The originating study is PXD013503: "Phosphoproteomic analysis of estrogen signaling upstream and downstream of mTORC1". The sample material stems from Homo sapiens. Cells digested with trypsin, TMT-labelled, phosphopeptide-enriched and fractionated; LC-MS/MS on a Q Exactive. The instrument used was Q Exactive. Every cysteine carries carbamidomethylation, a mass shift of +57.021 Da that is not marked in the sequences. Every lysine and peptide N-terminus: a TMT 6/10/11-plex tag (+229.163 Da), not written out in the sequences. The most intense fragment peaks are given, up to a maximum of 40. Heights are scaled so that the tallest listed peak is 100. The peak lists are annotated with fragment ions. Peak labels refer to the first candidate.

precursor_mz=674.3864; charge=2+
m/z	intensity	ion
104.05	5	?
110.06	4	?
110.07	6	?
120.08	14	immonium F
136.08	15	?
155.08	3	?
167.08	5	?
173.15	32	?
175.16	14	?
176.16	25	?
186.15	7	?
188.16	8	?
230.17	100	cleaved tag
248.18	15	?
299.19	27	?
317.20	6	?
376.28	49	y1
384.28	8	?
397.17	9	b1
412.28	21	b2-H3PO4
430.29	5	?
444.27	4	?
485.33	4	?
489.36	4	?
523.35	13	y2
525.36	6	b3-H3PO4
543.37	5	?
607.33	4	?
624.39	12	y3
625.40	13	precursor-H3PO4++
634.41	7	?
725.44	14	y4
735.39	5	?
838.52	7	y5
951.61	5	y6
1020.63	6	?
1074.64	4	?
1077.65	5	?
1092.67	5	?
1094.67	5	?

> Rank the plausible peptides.
S[Phospho]LLTTFK
Probability: 99%

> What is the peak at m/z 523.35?
It is y2 at m/z 523.35: the last 2 residues (FK), charge 1+.